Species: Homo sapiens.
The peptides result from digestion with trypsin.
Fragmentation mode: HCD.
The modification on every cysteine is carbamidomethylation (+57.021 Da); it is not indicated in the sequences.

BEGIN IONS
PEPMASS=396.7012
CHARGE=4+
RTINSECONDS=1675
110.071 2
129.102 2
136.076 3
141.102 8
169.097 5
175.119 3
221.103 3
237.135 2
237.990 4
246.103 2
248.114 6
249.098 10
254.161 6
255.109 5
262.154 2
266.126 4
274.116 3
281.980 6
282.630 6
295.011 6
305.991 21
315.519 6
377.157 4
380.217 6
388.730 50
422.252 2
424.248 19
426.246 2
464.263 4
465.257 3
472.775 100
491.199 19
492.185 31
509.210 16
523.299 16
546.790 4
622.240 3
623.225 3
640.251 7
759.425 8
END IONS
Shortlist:
* QHQDMPAPRPPGPR, probability 99%
Formula: C67H106N24O19S
Calculated monoisotopic mass: 1582.7787 Da
Error: -1.9 ppm
Backbone bonds with an ion: 8 of 13
From protein: Protein sel-1 homolog 1 (SEL1L, Q9UBV2)
Residues whose order the peaks leave open: Q1-H2, Q3-D4, P8-R9, P11-P13
Peaks accounted for:
110.071	Imm-H
141.102	PA-CO internal
169.097	PA internal
175.119	y1
246.103	b4-H2O++
248.114	b2-H2O
249.098	b2-NH3
254.161	y2-H2O
255.109	b4++
262.154	y5++
266.126	b2
315.519	y9+++
377.157	b3-NH3
380.217	y7-NH3++
388.730	y7++
422.252	PAPR internal
424.248	y8++
426.246	y4
464.263	y9-NH3++
472.775	y9++
491.199	b4-H2O
492.185	b4-NH3
509.210	b4
523.299	y5
622.240	b5-H2O
623.225	b5-NH3
640.251	b5
759.425	y7-NH3